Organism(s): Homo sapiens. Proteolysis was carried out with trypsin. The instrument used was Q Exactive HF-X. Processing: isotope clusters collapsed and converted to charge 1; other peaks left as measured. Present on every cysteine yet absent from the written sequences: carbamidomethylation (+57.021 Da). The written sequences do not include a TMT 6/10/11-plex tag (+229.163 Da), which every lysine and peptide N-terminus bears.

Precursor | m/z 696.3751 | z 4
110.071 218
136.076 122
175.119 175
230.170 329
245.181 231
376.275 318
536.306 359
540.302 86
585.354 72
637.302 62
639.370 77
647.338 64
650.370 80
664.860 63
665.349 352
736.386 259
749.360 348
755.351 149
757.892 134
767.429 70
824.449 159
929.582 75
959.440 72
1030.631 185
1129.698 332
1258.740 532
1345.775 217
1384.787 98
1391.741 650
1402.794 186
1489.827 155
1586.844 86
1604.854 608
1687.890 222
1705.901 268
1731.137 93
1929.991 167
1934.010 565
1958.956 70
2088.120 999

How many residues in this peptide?
It contains 19 residues.

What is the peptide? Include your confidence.
KVNETVESGSDTLDLAECK
Match confidence: confident

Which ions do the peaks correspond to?
1391.74 (parent^2) | 1604.85 (b11) | 1934.01 (b14) | 1258.74 (b7) | 536.31 (y2) | 665.35 (y3) | 1129.70 (b6) | 230.17 (cleaved tag) | 376.28 (y1) | 1705.90 (b12) | 736.39 (y4) | 1687.89 (b12-H2O) | 1345.78 (b8) | 1402.79 (b9) | 1030.63 (b5) | 1489.83 (b10) | 1384.79 (b9-H2O) | 1586.84 (b11-H2O) | 929.58 (b4) | 647.34 (y9^2)